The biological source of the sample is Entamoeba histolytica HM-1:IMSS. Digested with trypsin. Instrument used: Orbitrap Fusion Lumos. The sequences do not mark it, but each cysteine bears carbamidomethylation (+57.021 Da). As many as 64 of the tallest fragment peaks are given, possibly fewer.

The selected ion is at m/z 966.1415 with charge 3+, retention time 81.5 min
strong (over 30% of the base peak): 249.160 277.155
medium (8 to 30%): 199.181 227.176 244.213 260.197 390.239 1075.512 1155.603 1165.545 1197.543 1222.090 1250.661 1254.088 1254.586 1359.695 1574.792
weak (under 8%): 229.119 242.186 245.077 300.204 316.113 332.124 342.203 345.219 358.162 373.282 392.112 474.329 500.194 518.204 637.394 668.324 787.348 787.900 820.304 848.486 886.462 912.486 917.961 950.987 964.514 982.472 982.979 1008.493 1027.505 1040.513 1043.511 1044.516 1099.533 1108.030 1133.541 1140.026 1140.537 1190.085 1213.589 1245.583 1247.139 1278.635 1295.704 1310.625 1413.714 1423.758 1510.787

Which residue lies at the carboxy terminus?
K, that is, lysine.

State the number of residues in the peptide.
24 residues in total.

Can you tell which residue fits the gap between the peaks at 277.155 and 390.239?
Subtraction gives 113.084, which matches the residue mass of leucine or isoleucine (L/I) (113.084).

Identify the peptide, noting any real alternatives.
YLILDEADEM[+15.9949]LSQGFKDQM[+15.9949]YTILK (prob. 0.99)

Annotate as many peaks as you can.
199.181 [int(LI-CO)], 227.176 [int(LI)], 229.119 [int(LD)], 242.186 [y2-H2O], 245.077 [int(DE)], 249.160 [a2], 260.197 [y2], 277.155 [b2], 316.113 [int(DEA)], 342.203 [int(ILD)], 358.162 [int(LDE)], 373.282 [y3], 390.239 [b3], 392.112 [int(DEM[+15.9949])], 474.329 [y4], 637.394 [y5], 787.900 [y13++], 848.486 [y7-CH4SO], 912.486 [y7], 917.961 [y15++], 982.472 [y16++], 982.979 [y16++ isotope], 1027.505 [y8], 1043.511 [y18-CH4SO++], 1075.512 [y18++], 1108.030 [y19-CH4SO++], 1140.026 [y19++], 1140.537 [y19++ isotope], 1155.603 [y9], 1165.545 [y20-CH4SO++], 1197.543 [y20++], 1222.090 [y21-CH4SO++], 1245.583 [y21-NH3++], 1254.088 [y21++], 1254.586 [y21++ isotope], 1278.635 [y22-CH4SO++], 1295.704 [y11-CH4SO], 1310.625 [y22++], 1359.695 [y11], 1423.758 [y12-CH4SO], 1510.787 [y13-CH4SO], 1574.792 [y13]

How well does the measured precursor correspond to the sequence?
Taking 966.1380 as the calculated m/z, the error equals +3.6 ppm.

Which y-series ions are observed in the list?
y2, y3, y4, y5, y7, y8, y9, y11, y13, y15, y16, y18, y19, y20, y21 and y22.

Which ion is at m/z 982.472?
The peak at m/z 982.472 comes from y16++, that is, the last 16 residues (EMLSQGFKDQMYTILK), charge 2+.